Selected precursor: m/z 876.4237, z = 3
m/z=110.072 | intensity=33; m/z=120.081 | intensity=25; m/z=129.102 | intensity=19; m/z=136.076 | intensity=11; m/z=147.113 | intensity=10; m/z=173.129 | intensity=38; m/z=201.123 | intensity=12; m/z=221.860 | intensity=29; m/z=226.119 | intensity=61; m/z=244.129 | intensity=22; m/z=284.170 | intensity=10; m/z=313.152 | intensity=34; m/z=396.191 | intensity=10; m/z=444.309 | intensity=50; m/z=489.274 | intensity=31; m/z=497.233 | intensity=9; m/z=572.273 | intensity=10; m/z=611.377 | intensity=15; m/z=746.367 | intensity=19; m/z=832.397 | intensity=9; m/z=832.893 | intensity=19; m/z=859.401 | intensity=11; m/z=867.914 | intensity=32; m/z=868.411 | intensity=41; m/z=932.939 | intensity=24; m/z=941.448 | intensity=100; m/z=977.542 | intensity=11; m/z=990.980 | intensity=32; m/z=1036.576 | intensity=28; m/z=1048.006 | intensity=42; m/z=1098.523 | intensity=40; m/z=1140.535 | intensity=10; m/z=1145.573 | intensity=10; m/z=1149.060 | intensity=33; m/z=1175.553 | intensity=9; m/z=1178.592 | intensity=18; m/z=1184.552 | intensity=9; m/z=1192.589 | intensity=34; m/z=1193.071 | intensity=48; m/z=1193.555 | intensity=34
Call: (+43.01)-SLSTTNVFAC(+57.02)SDRPTVIYSSNHK
Confidence: secure, 99%
Competing matches: -
Modified residues: carbamylation on the N-terminus and carbamidomethylation on C10 | Chemical formula: C111H175N33O39S | Calculated mass: 2626.2446 Da | Precursor mass error: +1.8 ppm | Protein's organism: Homo sapiens
Assigned peaks:
| m/z | ion |
|---|---|
| 941.45 | y16(2+) |
| 226.12 | b2-18 |
| 1048.01 | y18(2+) |
| 868.41 | y15(2+) isotope |
| 1098.52 | y19(2+) |
| 173.13 | LS-28 internal |
| 313.15 | b3-18 |
| 1149.06 | y20(2+) |
| 110.07 | imm. H |
| 867.91 | y15(2+) |
| 990.98 | y17(2+) |
| 120.08 | imm. F |
| 932.94 | y16-17(2+) |
| 244.13 | b2 |
| 746.37 | b7 |
| 129.10 | y1-18 |
| 201.12 | LS internal |
| 136.08 | imm. Y |
| 859.40 | y15-17(2+) |
| 1140.54 | y20-17(2+) |
| 572.27 | y5 |
| 147.11 | y1 |
| 284.17 | y2 |
| 832.40 | y14(2+) |

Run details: Organism of origin: Homo sapiens. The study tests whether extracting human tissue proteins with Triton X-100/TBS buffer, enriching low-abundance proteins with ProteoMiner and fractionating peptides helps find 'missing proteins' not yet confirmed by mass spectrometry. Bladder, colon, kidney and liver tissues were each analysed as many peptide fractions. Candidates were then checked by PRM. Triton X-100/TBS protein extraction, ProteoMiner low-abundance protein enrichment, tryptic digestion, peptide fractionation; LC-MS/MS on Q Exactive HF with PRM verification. Recorded for this sample: material: liver tissue; method: LC-MS/MS, Q Exactive HF. Protein cleavage by trypsin. MS2 fragmentation method: HCD.